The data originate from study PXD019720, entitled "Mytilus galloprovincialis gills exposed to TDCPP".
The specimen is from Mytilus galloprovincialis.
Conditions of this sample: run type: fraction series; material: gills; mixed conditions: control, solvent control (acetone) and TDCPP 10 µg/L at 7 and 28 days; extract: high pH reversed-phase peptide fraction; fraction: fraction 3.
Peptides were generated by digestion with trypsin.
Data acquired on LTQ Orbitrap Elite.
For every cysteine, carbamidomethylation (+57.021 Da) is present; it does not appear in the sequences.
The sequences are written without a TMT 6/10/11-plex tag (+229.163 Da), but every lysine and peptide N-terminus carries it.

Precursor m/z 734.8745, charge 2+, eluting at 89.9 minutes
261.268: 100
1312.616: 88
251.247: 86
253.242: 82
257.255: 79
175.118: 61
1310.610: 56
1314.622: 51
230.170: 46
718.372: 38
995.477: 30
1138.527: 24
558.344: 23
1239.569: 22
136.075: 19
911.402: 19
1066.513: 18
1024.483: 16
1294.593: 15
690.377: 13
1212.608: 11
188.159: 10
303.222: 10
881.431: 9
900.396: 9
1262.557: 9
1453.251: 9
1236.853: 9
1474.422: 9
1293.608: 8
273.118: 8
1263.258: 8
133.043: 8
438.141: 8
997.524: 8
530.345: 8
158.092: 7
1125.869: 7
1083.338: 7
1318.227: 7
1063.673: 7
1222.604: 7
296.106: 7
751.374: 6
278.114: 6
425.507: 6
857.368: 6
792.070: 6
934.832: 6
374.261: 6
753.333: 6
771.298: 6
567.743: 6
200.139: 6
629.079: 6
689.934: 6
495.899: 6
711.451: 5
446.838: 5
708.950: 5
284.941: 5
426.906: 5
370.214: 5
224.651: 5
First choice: TNICYNAIDR (99%)
Calculated mass: 1467.7343 Da
Matched intensity: 31%
Bonds covered: 8 of 9
Precursor neutral mass: 1467.734 Da
Fragment ions:
  175.118 y1
  751.374 y6
  911.402 y7
  1024.483 y8
  1138.527 y9
  558.344 b3
  718.372 b4
  881.431 b5
  995.477 b6
  1066.513 b7
  158.092 y1-NH3
  273.118 y2-NH3
  303.222 a1
  530.345 a3
  690.377 a4
  438.141 int(CYN)
  133.043 C(cam) immonium
  136.075 Y immonium
  230.170 whole tag